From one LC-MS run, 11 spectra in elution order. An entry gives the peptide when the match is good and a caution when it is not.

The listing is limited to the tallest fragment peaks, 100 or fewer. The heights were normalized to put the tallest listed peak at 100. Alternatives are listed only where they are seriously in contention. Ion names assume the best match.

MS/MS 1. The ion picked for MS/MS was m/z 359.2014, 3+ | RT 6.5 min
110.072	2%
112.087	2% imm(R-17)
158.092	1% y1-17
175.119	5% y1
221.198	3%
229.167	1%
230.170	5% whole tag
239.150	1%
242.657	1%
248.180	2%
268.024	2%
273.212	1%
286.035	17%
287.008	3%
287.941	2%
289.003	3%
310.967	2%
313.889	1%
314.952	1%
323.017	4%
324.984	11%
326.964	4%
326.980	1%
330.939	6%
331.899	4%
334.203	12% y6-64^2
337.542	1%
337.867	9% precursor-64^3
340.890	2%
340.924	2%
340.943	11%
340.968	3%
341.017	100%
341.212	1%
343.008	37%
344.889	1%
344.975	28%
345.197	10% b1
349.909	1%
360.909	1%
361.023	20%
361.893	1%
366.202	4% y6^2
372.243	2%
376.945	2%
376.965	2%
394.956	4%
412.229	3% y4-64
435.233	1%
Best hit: [TMT6plex]-DVRPM[Oxidation]GR
Estimated probability: 0.80
Other contenders: nothing close

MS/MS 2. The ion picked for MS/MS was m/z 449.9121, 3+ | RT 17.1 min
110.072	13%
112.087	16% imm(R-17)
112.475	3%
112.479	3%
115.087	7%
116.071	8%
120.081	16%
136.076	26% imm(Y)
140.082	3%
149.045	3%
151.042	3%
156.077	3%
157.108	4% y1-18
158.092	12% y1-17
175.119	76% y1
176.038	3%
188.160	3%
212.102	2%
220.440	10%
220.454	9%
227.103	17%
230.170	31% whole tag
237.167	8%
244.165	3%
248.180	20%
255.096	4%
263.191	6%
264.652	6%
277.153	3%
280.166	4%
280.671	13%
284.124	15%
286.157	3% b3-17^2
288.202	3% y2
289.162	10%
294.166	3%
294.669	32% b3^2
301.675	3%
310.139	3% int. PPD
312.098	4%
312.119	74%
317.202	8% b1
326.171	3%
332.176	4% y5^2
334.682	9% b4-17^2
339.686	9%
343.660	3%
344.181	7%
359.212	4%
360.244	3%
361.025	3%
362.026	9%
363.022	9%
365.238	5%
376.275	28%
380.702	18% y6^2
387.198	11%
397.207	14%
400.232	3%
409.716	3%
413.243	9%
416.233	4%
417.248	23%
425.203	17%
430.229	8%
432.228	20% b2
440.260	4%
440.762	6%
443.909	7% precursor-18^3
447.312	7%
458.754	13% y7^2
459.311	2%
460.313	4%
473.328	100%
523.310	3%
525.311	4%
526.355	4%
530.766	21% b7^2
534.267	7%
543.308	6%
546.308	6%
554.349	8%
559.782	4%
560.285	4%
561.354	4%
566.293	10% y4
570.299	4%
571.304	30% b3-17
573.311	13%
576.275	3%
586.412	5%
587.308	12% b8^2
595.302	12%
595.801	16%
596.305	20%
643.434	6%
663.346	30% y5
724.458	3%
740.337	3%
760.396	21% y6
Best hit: [TMT6plex]-SDRPPDYLR
Estimated probability: 0.99
Other contenders: nothing close
Error: -0.1 ppm

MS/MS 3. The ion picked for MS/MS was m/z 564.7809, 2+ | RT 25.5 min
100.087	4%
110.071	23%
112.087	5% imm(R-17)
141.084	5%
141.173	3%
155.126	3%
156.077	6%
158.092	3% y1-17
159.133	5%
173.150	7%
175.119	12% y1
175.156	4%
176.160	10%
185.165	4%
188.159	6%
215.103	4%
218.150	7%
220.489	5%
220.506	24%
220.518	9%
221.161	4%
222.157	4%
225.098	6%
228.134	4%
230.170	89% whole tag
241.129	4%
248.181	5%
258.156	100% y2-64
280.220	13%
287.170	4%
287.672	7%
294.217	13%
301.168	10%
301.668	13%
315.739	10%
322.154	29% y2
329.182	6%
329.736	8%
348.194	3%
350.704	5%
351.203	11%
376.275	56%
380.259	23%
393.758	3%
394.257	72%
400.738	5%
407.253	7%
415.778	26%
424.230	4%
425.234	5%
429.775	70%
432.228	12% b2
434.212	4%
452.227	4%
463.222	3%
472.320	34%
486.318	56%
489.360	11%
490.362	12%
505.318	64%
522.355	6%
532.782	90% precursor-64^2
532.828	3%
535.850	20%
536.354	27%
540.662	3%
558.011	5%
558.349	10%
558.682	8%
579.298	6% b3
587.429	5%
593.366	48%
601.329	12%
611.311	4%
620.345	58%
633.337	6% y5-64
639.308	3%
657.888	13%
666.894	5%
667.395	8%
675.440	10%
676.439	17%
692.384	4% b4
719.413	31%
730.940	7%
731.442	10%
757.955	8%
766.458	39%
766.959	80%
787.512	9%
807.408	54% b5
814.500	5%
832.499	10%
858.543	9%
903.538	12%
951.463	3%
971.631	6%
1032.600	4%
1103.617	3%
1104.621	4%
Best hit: [TMT6plex]-SDFLDM[Oxidation]R
Estimated probability: 0.90
Other contenders: nothing close
Error: -1.0 ppm

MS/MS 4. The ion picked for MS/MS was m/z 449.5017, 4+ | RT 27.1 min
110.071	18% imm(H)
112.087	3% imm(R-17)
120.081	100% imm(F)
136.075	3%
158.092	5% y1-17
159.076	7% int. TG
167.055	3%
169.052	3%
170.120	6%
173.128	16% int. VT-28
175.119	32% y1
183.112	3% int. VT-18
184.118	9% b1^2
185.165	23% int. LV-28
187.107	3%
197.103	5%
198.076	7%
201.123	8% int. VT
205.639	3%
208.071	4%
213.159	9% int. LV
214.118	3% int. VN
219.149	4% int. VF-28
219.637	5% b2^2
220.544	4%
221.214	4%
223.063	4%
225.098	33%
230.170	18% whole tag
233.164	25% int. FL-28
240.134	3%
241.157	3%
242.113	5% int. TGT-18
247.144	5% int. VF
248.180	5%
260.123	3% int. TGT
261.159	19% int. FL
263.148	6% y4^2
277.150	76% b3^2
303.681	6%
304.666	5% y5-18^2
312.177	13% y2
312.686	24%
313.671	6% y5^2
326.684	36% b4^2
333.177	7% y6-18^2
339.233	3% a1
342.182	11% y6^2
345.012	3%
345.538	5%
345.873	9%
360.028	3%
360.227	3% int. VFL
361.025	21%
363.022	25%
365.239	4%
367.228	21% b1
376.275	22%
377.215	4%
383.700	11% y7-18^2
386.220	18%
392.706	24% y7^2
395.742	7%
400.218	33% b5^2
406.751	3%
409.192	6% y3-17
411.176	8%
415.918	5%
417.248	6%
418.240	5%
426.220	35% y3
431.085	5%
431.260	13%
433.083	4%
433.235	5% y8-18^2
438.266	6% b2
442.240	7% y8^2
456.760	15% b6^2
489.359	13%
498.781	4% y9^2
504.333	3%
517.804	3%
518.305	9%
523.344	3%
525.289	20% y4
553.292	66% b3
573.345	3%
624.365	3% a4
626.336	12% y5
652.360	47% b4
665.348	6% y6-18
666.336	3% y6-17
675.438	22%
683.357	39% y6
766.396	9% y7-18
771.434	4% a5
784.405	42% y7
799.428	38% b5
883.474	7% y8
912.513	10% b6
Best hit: [TMT6plex]-HADVFLVTGTVNHR
Estimated probability: 0.99
Other contenders: nothing close
Error: +2.1 ppm

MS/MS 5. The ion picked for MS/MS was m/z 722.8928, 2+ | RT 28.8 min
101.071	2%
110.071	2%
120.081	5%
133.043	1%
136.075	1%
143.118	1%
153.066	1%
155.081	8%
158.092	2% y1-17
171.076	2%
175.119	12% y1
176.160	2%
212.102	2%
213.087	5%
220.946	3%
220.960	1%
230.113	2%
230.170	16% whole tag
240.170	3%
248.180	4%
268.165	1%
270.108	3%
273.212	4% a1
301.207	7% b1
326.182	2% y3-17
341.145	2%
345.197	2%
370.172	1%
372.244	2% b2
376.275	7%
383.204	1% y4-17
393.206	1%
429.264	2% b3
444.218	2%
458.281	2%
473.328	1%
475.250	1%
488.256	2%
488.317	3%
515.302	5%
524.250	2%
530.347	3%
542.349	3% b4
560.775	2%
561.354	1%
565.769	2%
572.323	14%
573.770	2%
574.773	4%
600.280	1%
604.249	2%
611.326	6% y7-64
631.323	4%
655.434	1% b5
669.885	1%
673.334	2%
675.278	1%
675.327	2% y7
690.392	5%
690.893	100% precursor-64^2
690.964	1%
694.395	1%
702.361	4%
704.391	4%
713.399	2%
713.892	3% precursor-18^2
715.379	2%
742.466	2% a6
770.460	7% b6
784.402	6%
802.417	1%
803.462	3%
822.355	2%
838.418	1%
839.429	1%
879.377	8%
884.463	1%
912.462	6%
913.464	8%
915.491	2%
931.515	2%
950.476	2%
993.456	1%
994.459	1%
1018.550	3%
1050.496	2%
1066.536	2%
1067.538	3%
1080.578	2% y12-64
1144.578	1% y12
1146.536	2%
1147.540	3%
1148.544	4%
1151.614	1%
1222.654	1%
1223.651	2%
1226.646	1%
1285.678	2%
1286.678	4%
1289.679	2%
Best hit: [TMT6plex]-AAGLLDM[Oxidation]AGGPAR
Estimated probability: 0.90
Other contenders: nothing close
Error: +0.2 ppm

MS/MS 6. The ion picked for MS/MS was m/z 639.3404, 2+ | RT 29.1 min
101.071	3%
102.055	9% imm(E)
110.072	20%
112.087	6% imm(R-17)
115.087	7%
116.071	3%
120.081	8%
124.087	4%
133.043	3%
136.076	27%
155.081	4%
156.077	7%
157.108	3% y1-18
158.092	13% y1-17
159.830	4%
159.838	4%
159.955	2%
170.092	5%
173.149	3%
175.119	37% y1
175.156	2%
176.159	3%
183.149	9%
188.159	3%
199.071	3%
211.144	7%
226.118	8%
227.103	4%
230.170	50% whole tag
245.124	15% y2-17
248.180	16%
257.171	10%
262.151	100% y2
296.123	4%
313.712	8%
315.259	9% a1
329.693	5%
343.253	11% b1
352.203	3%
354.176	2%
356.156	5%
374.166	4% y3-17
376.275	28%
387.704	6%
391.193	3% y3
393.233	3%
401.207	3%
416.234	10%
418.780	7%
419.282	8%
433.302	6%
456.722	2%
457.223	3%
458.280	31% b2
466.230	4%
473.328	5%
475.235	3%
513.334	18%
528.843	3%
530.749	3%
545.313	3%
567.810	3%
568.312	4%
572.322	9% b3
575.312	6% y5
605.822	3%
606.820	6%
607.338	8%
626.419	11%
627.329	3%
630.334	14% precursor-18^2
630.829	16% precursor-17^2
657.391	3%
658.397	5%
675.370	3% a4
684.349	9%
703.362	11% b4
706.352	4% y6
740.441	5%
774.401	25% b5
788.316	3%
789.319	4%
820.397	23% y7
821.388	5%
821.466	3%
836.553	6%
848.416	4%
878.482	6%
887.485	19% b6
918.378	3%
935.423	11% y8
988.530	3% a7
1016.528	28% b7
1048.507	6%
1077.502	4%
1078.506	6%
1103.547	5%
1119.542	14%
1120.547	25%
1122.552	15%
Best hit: [TMT6plex]-LDNMALESR
Estimated probability: 0.99
Other contenders: nothing close
Error: +1.1 ppm
Looks chimeric with: [TMT6plex]-GEPNGYTEPILHK[TMT6plex] [z=3] - y1 = 376.275 | b2 = 416.234 | y2 = 513.334 | y3 = 626.419 | b4 = 627.329 | b5 = 684.349 | y5 = 836.553 | b8 = 1077.502

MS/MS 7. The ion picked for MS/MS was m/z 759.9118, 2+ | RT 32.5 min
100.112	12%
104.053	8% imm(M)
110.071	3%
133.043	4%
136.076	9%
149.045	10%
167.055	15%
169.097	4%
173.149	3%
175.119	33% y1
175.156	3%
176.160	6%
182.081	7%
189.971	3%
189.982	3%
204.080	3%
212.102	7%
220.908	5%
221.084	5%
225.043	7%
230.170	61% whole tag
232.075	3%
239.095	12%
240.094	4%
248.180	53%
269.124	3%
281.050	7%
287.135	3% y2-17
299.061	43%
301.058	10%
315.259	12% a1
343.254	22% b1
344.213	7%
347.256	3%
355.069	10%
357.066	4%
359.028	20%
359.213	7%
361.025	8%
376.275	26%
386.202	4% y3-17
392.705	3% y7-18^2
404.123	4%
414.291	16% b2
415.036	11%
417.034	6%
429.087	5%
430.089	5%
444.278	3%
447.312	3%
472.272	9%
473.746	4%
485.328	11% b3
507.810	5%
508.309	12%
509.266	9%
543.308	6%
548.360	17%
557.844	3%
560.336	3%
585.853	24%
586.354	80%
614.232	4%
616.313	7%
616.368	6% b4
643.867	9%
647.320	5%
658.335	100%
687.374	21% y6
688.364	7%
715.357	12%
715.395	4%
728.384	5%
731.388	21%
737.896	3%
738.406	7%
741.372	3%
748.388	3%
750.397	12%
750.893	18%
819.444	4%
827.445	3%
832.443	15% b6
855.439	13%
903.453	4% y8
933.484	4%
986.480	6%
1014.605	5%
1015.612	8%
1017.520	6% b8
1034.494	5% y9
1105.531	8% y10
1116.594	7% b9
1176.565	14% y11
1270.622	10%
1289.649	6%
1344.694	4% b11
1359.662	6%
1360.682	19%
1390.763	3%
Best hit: [TMT6plex]-LAAMTDNAVVER
Estimated probability: 0.99
Other contenders: nothing close
Error: +1.0 ppm

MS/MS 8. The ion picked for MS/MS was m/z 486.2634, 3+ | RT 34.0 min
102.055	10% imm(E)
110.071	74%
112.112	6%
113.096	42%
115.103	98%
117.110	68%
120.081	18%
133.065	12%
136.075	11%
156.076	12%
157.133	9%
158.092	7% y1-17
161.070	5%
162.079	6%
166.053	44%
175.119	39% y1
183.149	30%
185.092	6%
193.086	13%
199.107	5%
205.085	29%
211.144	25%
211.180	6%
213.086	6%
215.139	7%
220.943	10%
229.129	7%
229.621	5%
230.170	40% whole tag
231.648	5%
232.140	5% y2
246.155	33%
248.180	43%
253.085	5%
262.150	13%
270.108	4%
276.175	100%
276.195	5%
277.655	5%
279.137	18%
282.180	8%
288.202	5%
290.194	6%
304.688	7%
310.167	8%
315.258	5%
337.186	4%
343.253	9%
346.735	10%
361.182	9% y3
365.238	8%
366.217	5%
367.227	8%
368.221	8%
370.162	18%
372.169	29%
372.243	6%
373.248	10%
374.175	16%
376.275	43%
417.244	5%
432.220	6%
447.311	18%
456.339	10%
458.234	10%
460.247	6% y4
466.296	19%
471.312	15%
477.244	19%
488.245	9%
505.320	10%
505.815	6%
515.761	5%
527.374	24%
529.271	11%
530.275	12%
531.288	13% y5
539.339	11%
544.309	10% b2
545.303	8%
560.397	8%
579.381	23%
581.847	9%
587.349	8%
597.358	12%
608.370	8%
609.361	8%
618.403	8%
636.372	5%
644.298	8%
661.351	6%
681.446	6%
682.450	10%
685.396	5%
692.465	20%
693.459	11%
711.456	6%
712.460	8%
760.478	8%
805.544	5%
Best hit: [TMT6plex]-WQPDGLAVEGR
Estimated probability: 0.90
Other contenders: nothing close
Error: +0.7 ppm

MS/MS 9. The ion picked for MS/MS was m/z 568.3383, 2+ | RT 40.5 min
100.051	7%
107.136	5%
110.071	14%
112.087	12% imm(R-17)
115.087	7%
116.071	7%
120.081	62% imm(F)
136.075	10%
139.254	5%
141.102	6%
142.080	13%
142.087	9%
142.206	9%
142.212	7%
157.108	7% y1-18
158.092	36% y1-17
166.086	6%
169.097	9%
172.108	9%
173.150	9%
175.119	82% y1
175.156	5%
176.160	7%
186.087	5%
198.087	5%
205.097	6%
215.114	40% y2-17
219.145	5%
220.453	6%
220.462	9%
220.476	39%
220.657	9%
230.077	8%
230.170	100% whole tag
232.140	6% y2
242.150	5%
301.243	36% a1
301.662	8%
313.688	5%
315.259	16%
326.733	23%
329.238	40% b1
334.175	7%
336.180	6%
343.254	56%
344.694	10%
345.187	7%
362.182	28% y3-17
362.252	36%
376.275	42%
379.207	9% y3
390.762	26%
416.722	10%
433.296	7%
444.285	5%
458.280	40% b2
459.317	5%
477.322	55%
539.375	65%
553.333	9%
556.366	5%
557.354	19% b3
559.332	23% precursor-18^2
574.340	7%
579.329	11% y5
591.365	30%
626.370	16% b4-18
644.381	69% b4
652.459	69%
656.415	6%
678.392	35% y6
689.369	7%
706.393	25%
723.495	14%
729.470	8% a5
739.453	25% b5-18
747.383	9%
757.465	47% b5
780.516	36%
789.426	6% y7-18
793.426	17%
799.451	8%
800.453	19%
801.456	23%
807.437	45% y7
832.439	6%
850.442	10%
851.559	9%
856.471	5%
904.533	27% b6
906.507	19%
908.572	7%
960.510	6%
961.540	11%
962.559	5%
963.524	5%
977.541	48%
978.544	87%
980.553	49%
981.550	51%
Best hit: [TMT6plex]-VEVSIFGR
Estimated probability: 0.99
Other contenders: nothing close
Error: +1.8 ppm

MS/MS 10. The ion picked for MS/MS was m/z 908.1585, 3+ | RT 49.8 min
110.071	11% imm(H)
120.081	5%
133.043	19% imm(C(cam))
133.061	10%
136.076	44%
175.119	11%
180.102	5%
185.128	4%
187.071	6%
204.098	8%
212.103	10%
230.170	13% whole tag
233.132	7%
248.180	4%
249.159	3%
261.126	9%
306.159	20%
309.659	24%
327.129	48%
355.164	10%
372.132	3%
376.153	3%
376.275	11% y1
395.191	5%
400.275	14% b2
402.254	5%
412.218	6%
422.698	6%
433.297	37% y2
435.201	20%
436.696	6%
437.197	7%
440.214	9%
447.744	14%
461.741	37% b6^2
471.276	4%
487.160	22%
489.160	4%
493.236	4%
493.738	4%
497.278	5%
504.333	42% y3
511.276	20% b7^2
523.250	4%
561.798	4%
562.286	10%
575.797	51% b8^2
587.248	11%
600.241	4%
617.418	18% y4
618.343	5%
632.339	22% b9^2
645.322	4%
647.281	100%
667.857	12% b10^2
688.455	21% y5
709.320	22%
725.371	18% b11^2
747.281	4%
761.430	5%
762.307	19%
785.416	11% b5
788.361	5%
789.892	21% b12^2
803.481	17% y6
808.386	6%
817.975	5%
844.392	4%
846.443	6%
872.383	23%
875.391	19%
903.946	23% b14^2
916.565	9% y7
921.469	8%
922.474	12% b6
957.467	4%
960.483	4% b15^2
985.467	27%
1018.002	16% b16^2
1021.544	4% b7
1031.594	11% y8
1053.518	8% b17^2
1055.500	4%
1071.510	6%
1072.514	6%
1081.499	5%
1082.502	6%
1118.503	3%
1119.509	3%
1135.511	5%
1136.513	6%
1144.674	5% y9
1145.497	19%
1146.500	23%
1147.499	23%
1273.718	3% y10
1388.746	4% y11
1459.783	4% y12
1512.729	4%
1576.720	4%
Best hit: [TMT6plex]-GIPC[Carbamidomethyl]QHVEIADELDLDALAGK[TMT6plex]
Estimated probability: 0.99
Other contenders: nothing close
Error: +4.5 ppm
Looks chimeric with: [TMT6plex]-TAC[Carbamidomethyl]M[Oxidation]YIC[Carbamidomethyl]PNDLM[Oxidation]ILDPDEMR [z=3] - y1 = 175.119 | y2 = 306.159 | b2 = 402.254 | y3 = 435.201 | b3 = 562.286 | y5 = 647.281 | b4 = 709.320 | y6 = 762.307 | b5 = 872.383 | y7 = 875.391 | b6 = 985.467 | y9 = 1135.511 | b7 = 1145.497

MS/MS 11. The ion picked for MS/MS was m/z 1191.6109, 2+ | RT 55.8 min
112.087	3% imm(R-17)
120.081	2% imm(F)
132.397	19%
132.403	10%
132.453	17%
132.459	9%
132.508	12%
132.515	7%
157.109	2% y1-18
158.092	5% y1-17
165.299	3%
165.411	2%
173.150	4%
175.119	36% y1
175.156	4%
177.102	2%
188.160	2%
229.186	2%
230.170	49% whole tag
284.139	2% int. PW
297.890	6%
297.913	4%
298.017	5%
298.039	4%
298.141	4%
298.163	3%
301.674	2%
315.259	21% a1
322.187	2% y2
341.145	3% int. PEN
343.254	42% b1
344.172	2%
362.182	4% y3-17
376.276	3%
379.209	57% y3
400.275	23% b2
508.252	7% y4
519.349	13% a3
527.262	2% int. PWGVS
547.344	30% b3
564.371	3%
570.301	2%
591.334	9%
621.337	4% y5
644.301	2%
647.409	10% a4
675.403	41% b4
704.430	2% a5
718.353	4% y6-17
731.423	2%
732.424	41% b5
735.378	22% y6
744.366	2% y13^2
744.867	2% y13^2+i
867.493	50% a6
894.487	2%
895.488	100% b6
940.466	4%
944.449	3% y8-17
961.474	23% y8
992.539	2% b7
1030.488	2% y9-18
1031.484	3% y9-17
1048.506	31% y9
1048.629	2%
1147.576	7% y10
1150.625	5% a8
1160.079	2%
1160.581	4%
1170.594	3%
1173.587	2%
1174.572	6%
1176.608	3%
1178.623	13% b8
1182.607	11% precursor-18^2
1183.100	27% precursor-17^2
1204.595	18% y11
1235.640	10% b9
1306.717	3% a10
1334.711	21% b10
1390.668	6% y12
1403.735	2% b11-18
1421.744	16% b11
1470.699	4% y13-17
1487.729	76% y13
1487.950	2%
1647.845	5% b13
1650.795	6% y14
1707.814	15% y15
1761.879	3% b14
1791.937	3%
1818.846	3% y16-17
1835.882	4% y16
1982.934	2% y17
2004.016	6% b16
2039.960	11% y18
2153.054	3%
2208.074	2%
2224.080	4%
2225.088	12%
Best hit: [TMT6plex]-LGFQGYPWGVSPENLEGFR
Estimated probability: 0.99
Other contenders: nothing close
Error: +2.7 ppm

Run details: The sample analysed here came from Oceanidesulfovibrio marinus. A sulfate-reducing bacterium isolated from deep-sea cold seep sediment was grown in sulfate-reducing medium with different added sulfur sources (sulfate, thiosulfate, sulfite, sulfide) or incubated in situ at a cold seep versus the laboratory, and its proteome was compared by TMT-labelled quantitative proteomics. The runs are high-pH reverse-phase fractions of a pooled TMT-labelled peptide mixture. Proteins were proteolysed with trypsin. The instrument was Q Exactive Plus, and the fragmentation method was HCD.